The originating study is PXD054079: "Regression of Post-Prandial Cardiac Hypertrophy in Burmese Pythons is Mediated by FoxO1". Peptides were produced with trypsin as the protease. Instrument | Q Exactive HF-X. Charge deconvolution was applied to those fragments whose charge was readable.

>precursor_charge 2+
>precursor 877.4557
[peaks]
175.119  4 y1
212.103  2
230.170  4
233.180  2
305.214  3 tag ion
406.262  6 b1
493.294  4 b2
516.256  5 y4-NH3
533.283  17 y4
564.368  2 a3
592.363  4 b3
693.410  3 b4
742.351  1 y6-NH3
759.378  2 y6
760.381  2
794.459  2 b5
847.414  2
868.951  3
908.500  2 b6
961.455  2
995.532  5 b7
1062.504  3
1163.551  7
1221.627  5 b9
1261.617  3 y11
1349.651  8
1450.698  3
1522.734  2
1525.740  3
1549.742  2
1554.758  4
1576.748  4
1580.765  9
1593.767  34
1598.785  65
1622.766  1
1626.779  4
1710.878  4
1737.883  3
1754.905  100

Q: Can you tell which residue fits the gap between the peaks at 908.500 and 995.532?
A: The residue matching the gap of 87.032 is serine (S), residue mass 87.032.

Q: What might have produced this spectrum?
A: [TMTpro]-TSVTTNSPEPNFR (near certain)

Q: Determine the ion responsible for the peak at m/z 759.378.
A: For m/z 759.378, the assignment is y6: the last 6 residues (PEPNFR), charge 1+.

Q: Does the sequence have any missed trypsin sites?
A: Missed cleavages: none.

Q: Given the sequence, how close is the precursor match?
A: Theoretical m/z = 877.4556, thus error = +0.1 ppm.